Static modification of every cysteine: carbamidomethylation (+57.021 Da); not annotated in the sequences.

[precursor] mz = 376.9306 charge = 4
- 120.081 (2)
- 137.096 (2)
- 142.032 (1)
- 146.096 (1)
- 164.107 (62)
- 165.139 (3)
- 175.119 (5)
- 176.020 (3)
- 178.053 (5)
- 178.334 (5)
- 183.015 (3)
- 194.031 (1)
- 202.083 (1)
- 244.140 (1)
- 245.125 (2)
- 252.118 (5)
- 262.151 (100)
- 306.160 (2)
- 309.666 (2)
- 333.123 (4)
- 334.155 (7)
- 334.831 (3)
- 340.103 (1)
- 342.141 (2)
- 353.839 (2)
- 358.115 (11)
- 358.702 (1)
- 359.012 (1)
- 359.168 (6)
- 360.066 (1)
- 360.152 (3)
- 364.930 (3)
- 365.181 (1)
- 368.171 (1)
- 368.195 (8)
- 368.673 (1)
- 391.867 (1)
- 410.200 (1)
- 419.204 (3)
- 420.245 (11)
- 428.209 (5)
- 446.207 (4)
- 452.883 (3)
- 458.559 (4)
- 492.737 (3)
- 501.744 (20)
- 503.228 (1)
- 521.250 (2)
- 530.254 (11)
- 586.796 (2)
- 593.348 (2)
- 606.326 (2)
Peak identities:
428.21  y7 2+
501.74  y8 2+ +F
334.83  y8 3+
530.25  y9 2+ +G
353.84  y9 3+
586.80  y10 2+ +L
458.56  y12 3+ +SN
333.12  b3 +MSN
446.21  b4 +L
503.23  b5 +G
419.20  y7-H2O 2+
492.74  y8-H2O 2+
521.25  y9-H2O 2+
120.08  imm. F
Best candidate: MSNLGFEHTGFHK
Match probability: 90%
Also possible: none in contention
Chemical formula: C67H97N19O19S; Precursor error: +0.3 ppm; Explained intensity: 19%; Order not fixed by the main ion series: S2-N3, E7-K13

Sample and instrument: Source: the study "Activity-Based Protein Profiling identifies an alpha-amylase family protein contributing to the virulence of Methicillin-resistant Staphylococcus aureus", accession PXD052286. Sampled organism(s): Staphylococcus aureus. Peptides were generated by digestion with trypsin. Acquired on LTQ Orbitrap with CID.